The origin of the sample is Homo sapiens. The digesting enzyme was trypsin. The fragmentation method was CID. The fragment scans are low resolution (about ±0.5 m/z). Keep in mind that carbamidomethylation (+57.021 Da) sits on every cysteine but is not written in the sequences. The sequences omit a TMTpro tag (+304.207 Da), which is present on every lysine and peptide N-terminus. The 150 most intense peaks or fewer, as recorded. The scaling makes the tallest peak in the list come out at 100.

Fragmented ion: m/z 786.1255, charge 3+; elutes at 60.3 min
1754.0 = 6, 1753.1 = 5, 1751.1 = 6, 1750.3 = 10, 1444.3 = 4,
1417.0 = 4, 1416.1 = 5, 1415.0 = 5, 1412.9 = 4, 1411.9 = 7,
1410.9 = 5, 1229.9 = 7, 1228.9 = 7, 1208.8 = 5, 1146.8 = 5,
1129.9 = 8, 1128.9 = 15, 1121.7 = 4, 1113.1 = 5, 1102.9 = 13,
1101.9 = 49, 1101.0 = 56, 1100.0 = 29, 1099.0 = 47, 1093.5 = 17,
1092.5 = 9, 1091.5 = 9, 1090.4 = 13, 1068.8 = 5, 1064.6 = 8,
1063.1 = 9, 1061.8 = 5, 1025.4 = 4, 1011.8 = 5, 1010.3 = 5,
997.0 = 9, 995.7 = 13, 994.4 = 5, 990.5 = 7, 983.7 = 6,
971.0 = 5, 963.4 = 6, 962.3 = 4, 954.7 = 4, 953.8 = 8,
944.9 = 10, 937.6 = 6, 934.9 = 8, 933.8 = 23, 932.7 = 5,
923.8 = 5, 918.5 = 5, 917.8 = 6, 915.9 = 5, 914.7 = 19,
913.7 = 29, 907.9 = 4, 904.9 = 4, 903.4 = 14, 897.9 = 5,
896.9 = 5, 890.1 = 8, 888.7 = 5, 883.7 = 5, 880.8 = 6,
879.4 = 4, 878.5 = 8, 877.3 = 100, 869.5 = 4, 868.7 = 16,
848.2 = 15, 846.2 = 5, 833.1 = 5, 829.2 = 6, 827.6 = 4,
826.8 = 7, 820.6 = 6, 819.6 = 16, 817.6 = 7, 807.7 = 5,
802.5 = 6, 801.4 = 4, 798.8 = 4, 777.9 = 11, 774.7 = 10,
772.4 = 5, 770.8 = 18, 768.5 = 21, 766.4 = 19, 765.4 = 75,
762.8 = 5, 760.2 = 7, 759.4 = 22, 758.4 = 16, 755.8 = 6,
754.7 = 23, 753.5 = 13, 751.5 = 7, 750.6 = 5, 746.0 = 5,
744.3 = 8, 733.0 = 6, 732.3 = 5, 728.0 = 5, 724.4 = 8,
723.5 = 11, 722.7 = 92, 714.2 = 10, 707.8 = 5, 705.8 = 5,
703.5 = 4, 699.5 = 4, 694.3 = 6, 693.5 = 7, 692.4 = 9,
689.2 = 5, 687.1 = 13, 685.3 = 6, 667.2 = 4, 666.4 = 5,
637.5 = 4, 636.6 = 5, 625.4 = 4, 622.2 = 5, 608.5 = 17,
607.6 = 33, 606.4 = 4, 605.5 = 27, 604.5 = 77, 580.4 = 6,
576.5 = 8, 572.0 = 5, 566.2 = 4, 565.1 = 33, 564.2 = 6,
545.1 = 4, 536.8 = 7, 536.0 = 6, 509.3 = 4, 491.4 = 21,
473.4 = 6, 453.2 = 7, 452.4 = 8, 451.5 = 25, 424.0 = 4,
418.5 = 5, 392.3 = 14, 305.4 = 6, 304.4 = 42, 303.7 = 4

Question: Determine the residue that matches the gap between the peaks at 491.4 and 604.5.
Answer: The residue mass of leucine or isoleucine (L/I) is 113.1, which matches the gap of 113.1.

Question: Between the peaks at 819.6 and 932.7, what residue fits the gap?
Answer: They sit 113.1 apart, and that matches leucine or isoleucine (L/I) (residue mass 113.1).

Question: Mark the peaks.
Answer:
- 607.6: y2 +KR
- 304.4: y2 2+
- 819.6: y4 +PD
- 932.7: y5 +L
- 1128.9: y7 +PV
- 565.1: y7 2+
- 1753.1: y14
- 877.3: y14 2+
- 933.8: y15 2+ +L
- 392.3: b1 +S
- 491.4: b2 +V
- 604.5: b3 +L
- 913.7: b6 +PPD
- 1228.9: b10
- 473.4: b2-H2O
- 576.5: a3
- 722.7: y11 2+ or y3
- 605.5: b3 M+1
- 820.6: y4 M+1
- 1129.9: y7 M+1
- 1754.0: y14 M+1

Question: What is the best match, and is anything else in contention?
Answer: SVLPPDGNGSPVLPDKR
Est. probability: 99%
Other possibilities: -